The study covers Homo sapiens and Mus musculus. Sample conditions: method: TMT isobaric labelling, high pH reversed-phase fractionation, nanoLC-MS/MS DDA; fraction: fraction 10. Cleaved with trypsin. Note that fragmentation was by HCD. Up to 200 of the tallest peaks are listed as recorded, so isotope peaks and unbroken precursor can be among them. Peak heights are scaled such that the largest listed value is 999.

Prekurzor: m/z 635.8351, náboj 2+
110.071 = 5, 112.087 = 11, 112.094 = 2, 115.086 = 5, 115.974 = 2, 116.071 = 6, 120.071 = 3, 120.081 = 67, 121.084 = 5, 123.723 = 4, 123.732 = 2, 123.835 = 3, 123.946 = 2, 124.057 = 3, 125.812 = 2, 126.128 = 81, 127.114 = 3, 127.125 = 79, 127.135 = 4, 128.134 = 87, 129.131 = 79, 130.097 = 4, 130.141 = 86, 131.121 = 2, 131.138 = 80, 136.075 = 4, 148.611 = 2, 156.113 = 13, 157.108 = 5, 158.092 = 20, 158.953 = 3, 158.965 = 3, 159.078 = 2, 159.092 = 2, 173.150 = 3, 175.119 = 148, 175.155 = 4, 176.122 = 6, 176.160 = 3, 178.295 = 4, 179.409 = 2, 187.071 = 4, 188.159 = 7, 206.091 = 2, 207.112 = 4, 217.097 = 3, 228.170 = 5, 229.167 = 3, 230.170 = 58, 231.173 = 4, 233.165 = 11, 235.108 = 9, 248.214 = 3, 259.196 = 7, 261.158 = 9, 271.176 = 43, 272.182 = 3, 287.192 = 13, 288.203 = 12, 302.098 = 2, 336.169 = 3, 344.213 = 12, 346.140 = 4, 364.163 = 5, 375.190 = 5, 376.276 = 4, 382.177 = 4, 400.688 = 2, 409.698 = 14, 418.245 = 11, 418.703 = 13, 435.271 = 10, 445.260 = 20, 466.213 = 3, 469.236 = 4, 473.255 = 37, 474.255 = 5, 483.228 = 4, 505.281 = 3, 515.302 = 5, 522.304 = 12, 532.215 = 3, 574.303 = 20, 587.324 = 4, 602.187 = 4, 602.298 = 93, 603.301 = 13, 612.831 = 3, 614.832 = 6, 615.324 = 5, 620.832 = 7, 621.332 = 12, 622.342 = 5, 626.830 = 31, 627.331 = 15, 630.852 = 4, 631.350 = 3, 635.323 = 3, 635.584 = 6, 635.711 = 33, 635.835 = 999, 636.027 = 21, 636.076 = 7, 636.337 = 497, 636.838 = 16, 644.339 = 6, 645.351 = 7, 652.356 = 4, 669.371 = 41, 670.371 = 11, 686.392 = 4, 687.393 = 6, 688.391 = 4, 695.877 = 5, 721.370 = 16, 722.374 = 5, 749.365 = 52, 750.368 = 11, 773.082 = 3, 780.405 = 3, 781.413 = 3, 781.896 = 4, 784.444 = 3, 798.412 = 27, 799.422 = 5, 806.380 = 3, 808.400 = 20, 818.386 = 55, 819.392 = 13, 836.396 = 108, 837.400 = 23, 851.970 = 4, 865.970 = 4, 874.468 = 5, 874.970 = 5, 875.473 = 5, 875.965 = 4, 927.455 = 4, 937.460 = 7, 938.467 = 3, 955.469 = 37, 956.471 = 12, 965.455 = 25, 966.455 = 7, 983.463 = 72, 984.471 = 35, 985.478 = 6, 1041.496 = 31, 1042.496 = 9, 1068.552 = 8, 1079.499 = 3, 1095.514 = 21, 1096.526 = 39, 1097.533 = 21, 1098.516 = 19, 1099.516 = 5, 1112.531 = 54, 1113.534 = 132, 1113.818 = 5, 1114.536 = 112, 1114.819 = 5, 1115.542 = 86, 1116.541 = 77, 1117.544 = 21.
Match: [TMT6plex]-GGEEFSFLR, 99%
Mods: a TMT 6/10/11-plex tag on the N-terminus; Elemental formula: C55[13C]4H88N13[15N]O17; Precursor error: +0.0 ppm; Explained intensity: 76%; Cleavages seen: 8 of 8; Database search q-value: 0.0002; Source protein: Neuroserpin (Serpini1, O35684); Protein positions: 83-91; Protein's organism: Mus musculus; Residues whose order the peaks leave open: none
Assignments: 175.119 = y1 +R; 288.203 = y2 +L; 435.271 = y3 +F; 522.304 = y4 +S; 669.371 = y5 +F; 798.412 = y6 +E; 927.455 = y7 +E; 287.192 = b1 +[TMT6plex]-G; 344.213 = b2 +G; 473.255 = b3 +E; 602.298 = b4 +E; 749.365 = b5 +F; 836.396 = b6 +S; 983.463 = b7 +F; 157.108 = y1-H2O; 158.092 = y1-NH3; 271.176 = y2-NH3; 418.245 = y3-NH3; 505.281 = y4-NH3; 780.405 = y6-H2O; 818.386 = b6-H2O; 965.455 = b7-H2O; 259.196 = a1; 445.260 = a3; 574.303 = a4; 721.370 = a5; 808.400 = a6; 955.469 = a7; 626.830 = parent-H2O^2; 635.835 = parent^2; 159.078 = GE-CO internal; 187.071 = GE internal; 207.112 = FS-CO internal; 217.097 = FS-H2O internal; 233.165 = FL-CO internal; 235.108 = FS internal; 261.158 = FL internal; 364.163 = FSF-H2O internal; 382.177 = FSF internal; 112.087 = imm(R-NH3); 120.081 = imm(F); 230.170 = tag ion; 126.128 = reporter; 127.125 = reporter; 127.135 = reporter; 128.134 = reporter; 129.131 = reporter; 130.141 = reporter; 131.138 = reporter; 121.084 = imm(F) iso1; 176.122 = y1 iso1; 231.173 = tag ion iso1; 272.182 = y2-NH3 iso1; 474.255 = b3 iso1; 603.301 = b4 iso1; 627.331 = parent-H2O^2 iso1; 636.337 = parent^2 iso1; 636.838 = parent^2 iso2; 670.371 = y5 iso1; 722.374 = a5 iso1; 750.368 = b5 iso1; 781.413 = y6-H2O iso1; 799.422 = y6 iso1; 819.392 = b6-H2O iso1; 837.400 = b6 iso1; 956.471 = a7 iso1; 966.455 = b7-H2O iso1; 984.471 = b7 iso1; 985.478 = b7 iso2